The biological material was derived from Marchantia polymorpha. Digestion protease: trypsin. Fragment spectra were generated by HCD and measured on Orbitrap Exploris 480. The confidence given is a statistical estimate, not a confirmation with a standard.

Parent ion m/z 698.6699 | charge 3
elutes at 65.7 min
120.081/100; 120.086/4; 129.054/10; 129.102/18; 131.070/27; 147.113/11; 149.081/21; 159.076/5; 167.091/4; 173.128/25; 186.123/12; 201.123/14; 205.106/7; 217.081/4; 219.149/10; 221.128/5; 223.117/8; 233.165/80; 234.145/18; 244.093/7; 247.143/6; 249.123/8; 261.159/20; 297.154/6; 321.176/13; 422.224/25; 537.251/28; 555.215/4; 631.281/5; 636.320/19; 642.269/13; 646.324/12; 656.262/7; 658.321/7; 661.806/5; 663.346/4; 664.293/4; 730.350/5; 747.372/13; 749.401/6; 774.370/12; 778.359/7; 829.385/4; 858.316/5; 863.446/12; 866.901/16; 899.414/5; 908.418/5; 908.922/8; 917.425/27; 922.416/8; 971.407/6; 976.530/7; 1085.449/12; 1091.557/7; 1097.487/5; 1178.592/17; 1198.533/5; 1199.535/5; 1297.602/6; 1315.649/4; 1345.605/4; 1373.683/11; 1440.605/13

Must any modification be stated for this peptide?
No, nothing to report.

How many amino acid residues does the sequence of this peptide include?
Peptide length = 20 residues.

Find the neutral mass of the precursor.
2092.988 Da, which is the difference m/z − 1.00728 multiplied by 3.

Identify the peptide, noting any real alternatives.
LFTGESSGHSDINIVDTSSK - high

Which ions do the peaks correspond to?
147.11 = y1; 234.15 = y2; 321.18 = y3; 422.22 = y4; 537.25 = y5; 636.32 = y6; 749.40 = y7; 863.45 = y8; 976.53 = y9; 1091.56 = y10; 1178.59 = y11; 1315.65 = y12; 658.32 = y12++; 730.35 = y14++; 866.90 = y17++; 917.43 = y18++; 261.16 = b2; 1345.61 = b13; 129.10 = y1-H2O; 829.39 = y16-H2O++; 908.42 = y18-H2O++; 664.29 = b13-H2O++; 922.42 = b18-NH3++; 233.17 = a2; 159.08 = internal-TG; 217.08 = internal-ES; 221.13 = internal-FT-CO; 249.12 = internal-FT; 120.08 = imm F; 908.92 = y18-H2O++ 13C

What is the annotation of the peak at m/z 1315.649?
For m/z 1315.649, the assignment is y12: the last 12 residues (HSDINIVDTSSK), charge 1+.

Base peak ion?
The signal at m/z 120.081 corresponds to imm F, namely the immonium ion of phenylalanine.